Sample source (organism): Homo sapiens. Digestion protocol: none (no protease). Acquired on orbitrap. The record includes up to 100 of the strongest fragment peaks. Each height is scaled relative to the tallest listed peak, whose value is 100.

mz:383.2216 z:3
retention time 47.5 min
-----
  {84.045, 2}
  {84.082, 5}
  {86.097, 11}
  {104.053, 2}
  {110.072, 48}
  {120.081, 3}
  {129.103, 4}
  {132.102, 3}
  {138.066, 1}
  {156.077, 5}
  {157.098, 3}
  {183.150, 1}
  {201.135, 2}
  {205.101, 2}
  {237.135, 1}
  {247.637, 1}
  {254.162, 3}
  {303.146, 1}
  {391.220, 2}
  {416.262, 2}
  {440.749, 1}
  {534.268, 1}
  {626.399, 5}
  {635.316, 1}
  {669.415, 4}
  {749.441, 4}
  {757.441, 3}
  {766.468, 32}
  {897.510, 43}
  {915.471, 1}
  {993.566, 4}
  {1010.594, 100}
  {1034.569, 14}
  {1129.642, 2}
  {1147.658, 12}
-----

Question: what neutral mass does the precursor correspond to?
The m/z less the proton mass (1.00728), all multiplied by 3, is 1146.643 Da.

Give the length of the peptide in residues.
A total of 9 residues.

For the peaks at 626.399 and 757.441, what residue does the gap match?
The peaks are 131.042 apart, matching methionine (M) with residue mass 131.040.

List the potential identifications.
HPRMPLQRL
ID confidence: 0.99
Alternatives: none

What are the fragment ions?
* 1010.594 = y8
* 110.072 = imm. H
* 1147.658 = parent
* 86.097 = imm. L/I
* 626.399 = y5
* 993.566 = y8-NH3
* 757.441 = y6
* 132.102 = y1
* 254.162 = PR internal
* 104.053 = imm. M
* 84.045 = imm. Q-NH3
* 391.220 = b3
* 416.262 = y3

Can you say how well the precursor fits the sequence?
A theoretical m/z of 383.2221 puts the error at -1.3 ppm.

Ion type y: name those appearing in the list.
y1, y3, y5, y6 and y8.